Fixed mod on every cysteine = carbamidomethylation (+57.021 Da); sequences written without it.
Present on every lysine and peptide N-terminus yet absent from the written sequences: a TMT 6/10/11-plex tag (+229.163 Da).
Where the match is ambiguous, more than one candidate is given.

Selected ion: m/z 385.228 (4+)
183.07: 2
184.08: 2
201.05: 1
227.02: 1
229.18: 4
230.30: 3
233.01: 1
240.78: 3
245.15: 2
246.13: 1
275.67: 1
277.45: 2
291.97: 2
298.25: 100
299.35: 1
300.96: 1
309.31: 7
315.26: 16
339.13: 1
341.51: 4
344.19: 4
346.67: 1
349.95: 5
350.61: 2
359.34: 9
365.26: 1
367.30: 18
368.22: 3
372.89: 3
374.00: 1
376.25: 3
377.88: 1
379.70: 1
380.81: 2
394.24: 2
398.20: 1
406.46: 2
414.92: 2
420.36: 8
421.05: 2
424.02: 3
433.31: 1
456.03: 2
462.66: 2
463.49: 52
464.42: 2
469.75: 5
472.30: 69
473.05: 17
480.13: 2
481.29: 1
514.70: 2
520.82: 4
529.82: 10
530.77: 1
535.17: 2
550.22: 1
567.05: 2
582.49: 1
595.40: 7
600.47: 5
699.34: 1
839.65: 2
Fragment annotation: 376.25 y1 +K; 463.49 y2 +S; 600.47 y3 +H; 424.02 y5^2 +FV; 472.30 y6^2 +P; 315.26 y6^3; 529.82 y7^2 +D; 367.30 b1 +H; 240.78 b2^2 +L; 595.40 b3 +D; 298.25 b3^2; 420.36 b5^2 +PF; 469.75 b6^2 +V; 520.82 y7-H2O^2; 359.34 y1-NH3 or b7^3; 368.22 b1 13C; 464.42 y2 13C
Putative peptide: HLDPFVHSK [99%]
PTMs: only the fixed ones; Molecular formula: C66[13C]8H114N16[15N]2O17; Bonds covered: 8 of 8; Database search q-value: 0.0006; Protein: 1-phosphatidylinositol 3-phosphate 5-kinase (Pikfyve, Q9Z1T6); Taxon: Mus musculus; Residues whose order the peaks leave open: none

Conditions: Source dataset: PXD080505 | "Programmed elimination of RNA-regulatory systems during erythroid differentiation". Species listed for the study: Homo sapiens and Mus musculus. Protein cleavage by trypsin. Fragmented by CID. Fragments were measured at unit resolution, so match them within 0.5 m/z.